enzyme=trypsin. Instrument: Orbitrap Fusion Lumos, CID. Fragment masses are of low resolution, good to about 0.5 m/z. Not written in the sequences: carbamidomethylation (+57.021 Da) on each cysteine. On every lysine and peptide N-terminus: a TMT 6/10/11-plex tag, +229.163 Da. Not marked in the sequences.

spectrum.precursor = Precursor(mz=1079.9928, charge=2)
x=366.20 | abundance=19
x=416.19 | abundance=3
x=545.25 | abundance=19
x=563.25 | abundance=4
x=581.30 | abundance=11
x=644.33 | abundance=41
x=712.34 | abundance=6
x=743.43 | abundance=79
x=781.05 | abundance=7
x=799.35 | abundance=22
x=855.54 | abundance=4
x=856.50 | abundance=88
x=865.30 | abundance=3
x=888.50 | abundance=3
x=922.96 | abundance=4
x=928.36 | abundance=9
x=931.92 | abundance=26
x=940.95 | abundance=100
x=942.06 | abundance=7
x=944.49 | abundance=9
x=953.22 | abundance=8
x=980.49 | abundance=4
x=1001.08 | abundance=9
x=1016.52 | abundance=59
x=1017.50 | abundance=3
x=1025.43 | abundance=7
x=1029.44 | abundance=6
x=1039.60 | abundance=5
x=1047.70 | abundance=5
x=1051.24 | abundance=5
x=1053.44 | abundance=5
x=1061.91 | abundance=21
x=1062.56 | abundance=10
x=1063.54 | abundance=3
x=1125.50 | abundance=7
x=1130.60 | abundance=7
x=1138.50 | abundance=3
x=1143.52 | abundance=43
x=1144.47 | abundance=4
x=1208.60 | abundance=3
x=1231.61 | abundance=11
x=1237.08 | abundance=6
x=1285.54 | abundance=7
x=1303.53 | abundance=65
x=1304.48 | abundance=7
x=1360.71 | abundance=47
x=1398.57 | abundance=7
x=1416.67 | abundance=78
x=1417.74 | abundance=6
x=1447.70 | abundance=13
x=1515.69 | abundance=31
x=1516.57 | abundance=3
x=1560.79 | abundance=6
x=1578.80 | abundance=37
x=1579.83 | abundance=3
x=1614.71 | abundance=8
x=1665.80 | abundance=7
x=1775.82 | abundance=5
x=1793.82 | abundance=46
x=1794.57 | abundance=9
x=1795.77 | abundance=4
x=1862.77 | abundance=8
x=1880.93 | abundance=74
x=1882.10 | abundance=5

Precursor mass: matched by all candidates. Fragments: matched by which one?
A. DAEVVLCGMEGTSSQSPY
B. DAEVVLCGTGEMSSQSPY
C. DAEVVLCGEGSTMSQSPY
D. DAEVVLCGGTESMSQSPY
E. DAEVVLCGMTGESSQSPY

Option D. Count of matched b and y ions: 17 for A, 21 for B, 19 for C, 25 for D and 17 for E.

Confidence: 99%
Marked peaks: 366.20 y3; 416.19 b2; 545.25 b3; 563.25 y5-H2O; 581.30 y5; 644.33 b4; 712.34 y6; 743.43 b5; 799.35 y7; 856.50 b6; 928.36 y8; 1016.52 b7; 1017.50 b7 isotope; 1029.44 y9; 1125.50 y11-H2O; 1130.60 b9; 1143.52 y11; 1144.47 y11 isotope; 1231.61 b10; 1285.54 y12-H2O; 1303.53 y12; 1304.48 y12 isotope; 1360.71 b11; 1398.57 y13-H2O; 1416.67 y13; 1417.74 y13 isotope; 1447.70 b12; 1515.69 y14; 1516.57 y14 isotope; 1560.79 b13-H2O; 1578.80 b13; 1579.83 b13 isotope; 1614.71 y15; 1665.80 b14; 1775.82 b15-H2O; 1793.82 b15; 1862.77 b16-H2O; 1880.93 b16; 1882.10 b16 isotope